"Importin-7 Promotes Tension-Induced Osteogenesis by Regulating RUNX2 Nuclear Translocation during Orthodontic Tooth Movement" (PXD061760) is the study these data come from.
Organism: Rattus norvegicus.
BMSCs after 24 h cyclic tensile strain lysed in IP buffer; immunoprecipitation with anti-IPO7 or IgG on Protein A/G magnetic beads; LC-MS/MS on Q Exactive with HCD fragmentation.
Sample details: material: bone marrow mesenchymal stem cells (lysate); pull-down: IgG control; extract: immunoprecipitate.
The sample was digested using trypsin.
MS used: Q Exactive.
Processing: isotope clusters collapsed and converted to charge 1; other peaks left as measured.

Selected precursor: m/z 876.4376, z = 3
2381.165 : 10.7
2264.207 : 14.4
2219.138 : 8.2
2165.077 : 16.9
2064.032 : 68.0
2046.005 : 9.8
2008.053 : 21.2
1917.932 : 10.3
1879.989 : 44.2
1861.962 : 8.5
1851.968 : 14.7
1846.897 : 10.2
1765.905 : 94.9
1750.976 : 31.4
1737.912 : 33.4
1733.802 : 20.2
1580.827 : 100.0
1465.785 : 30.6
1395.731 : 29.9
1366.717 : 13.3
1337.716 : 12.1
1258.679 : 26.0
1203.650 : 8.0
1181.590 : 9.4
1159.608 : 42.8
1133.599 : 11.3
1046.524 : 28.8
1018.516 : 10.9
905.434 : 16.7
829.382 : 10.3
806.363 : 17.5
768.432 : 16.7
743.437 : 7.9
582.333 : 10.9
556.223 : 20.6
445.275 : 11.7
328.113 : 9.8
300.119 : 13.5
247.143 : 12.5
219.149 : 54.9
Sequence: VFN[Deamidated]TTPDDLDLHVIYDVSHNIAK (probable, 90%)
Chemical formula: C118H179N29O39
Precursor mass error: -0.2 ppm
Matched intensity: 40%
Cleavages seen: 11 of 22
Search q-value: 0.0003
Source protein: RNA-splicing ligase RtcB homolog (Rtcb, Q6AYT3)
Precursor neutral mass: 2626.291 Da
Stretches of unproven order: V1-F2, N3-T4, P6-D7, D8-L11, Y15-D16, V17-S18, N20-K23
Fragment matches: y4 445.275, y5 582.333, y7 768.432, y9 1046.524, y10 1159.608, y11 1258.679, y12 1395.731, y16 1851.968, y18 2064.032, y19 2165.077, y21 2381.165, b2 247.143, a2 219.149, internal-PDD 328.113, internal-PDDLD 556.223